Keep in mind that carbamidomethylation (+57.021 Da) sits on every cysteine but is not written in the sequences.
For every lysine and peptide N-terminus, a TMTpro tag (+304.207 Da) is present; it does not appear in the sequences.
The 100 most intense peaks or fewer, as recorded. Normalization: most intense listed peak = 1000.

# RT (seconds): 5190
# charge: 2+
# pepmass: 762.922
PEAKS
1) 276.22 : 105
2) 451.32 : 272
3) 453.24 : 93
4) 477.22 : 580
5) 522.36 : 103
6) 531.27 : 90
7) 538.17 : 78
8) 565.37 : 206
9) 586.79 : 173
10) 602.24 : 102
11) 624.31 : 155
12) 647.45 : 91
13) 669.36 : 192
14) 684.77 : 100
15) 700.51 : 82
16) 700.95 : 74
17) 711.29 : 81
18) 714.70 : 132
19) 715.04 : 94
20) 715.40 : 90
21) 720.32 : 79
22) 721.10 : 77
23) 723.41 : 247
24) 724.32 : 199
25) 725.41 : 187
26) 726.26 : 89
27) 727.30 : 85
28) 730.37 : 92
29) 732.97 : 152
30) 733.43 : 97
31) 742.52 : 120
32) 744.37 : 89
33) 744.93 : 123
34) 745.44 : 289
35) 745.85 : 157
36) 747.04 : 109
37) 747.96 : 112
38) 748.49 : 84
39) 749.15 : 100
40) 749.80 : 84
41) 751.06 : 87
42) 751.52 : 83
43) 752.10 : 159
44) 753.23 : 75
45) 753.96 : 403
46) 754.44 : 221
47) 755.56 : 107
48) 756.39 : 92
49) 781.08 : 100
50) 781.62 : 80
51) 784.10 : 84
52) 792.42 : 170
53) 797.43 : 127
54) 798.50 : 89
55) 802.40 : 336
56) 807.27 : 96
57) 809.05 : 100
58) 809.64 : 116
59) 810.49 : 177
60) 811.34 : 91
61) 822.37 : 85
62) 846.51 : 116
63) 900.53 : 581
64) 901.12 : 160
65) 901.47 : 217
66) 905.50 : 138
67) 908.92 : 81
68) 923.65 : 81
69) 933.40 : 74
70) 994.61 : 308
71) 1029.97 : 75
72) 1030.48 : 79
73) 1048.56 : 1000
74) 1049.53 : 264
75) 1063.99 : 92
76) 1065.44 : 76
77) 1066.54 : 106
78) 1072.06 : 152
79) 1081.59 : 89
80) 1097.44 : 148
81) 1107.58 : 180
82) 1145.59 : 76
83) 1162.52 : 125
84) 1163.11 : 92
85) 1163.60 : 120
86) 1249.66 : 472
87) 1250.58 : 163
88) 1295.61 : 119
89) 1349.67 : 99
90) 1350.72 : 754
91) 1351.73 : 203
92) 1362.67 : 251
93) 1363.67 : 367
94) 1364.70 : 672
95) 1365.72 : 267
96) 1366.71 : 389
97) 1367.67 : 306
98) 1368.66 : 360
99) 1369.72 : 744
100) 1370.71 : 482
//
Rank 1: GDFVSLALQDR
Conf.: 99%
Explained intensity: 33%
Bonds covered: 9 of 10
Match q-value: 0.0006
Neutral mass: 1523.829 Da
Residues the ladder does not order: Q9-D10
Explained peaks: 1048.56: y9+ | 1350.72: b10+ | 477.22: b2+ | 753.96: p-H2O++ | 802.40: y7+ | 994.61: b7+ | 451.32: y8++ | 1049.53: y9+ M+1 | 723.41: b4+ | 901.47: y8+ | 1351.73: b10+ M+1 | 1107.58: b8+ | 810.49: b5+ | 792.42: b5-H2O+ | 624.31: b3+ | 905.50: b6-H2O+ | 1163.60: y10+ | 602.24: y5+ | 811.34: b5+ M+1 | 531.27: y4+ | 715.40: y6+ | 1030.48: y9-H2O+ | 1145.59: y10-H2O+

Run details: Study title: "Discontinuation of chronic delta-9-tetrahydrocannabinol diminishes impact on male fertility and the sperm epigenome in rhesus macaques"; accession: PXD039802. In terms of species, the sample is from Macaca mulatta. Sample details: run type: fraction series; material: seminal fluid; mixed conditions: pre-THC, moderate THC, heavy THC and post-discontinuation samples plus pooled reference. The proteins had been digested by trypsin. For these measurements the instrument was Orbitrap Fusion. Expect fragment mass errors of up to 0.5 m/z.